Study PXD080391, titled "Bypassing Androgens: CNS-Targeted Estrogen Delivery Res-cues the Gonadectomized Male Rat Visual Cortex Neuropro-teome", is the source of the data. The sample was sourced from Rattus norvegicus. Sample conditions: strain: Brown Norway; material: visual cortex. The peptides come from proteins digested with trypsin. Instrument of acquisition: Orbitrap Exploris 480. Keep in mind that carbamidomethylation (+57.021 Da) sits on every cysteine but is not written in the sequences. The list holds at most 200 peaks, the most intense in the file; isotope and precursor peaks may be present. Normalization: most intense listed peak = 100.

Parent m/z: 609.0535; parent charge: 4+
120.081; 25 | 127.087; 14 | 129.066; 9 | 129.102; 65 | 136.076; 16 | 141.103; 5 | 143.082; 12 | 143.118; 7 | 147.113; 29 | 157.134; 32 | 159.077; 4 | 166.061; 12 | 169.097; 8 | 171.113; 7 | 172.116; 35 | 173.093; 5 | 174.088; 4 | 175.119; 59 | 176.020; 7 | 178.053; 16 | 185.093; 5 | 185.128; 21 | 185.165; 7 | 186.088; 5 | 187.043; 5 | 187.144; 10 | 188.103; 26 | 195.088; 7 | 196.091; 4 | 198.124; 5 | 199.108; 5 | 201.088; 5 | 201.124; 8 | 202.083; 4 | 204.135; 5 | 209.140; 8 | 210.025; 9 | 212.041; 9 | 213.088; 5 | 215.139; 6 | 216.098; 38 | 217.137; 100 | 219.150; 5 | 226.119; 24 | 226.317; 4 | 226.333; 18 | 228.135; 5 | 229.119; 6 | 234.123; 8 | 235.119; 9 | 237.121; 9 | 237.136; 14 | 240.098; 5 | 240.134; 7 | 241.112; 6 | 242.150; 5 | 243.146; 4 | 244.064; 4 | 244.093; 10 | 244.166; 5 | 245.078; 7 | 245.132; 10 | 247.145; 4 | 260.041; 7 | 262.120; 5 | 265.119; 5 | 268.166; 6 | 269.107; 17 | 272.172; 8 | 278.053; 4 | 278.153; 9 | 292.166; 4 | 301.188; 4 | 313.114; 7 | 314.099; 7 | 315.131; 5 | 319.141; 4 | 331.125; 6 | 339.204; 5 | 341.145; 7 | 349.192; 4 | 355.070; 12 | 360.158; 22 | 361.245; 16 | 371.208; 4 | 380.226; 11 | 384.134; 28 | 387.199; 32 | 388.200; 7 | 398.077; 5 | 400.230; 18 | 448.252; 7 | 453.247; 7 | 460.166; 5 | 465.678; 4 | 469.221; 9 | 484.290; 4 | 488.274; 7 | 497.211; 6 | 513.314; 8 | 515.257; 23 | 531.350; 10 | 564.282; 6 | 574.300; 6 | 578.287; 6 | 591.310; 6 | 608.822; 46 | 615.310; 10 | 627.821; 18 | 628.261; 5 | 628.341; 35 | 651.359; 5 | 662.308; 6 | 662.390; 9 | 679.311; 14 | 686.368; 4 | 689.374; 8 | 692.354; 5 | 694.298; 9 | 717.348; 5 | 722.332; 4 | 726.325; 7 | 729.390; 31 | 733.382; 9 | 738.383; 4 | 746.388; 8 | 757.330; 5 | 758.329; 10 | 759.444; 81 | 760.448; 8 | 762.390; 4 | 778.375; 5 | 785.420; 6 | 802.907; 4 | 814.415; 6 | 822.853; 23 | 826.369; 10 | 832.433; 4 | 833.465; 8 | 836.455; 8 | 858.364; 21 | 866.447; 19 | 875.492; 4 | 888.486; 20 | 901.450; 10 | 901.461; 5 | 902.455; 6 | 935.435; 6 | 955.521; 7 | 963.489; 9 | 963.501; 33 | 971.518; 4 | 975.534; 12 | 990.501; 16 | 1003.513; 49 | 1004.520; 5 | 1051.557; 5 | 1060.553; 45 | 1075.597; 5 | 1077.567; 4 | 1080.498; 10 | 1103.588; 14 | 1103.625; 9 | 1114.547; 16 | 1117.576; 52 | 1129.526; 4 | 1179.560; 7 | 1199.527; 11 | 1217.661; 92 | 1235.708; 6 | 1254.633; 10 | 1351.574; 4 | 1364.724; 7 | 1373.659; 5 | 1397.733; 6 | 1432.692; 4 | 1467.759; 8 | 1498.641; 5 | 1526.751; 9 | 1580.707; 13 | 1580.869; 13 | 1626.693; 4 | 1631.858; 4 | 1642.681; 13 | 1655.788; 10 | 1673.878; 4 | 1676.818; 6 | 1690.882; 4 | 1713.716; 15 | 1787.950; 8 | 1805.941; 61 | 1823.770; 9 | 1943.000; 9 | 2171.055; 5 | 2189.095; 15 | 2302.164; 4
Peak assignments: 175.119 [y1], 217.137 [a2], 245.132 [b2], 339.204 [internal PQL], 341.145 [internal QPD], 360.158 [b3], 384.134 [internal DMH], 387.199 [y3], 388.200 [y3 13C], 453.247 [internal PQLN], 515.257 [y4], 627.821 [y11++], 628.261 [b5], 628.341 [y5], 689.374 [internal PQLNVH], 729.390 [y6], 866.447 [y7], 963.489 [y17-NH3++], 963.501 [y8], 1060.553 [y9], 1080.498 [b9], 1117.576 [y10], 1179.560 [b10], 1254.633 [y11], 1467.759 [y13], 1690.882 [y15-H2O], 1805.941 [y16], 1943.000 [y17], 2171.055 [y19-H2O], 2302.164 [y20]
Peptide matches:
- MIDMHPQLNVHGPPHTLQPDR (confidence 99%)
Elemental formula: C105H165N33O30S2
Calculated monoisotopic mass: 2432.1842 Da
Error: +0.3 ppm
Cleavages seen: 17 of 20
Probable second peptide in the scan: NTDEPMGITLK (2+), giving 147.113 [y1], 216.098 [b2], 331.125 [b3], 361.245 [y3], 460.166 [b4], 531.350 [y5], 662.390 [y6], 759.444 [y7], 858.364 [b8], 888.486 [y8], 1003.513 [y9]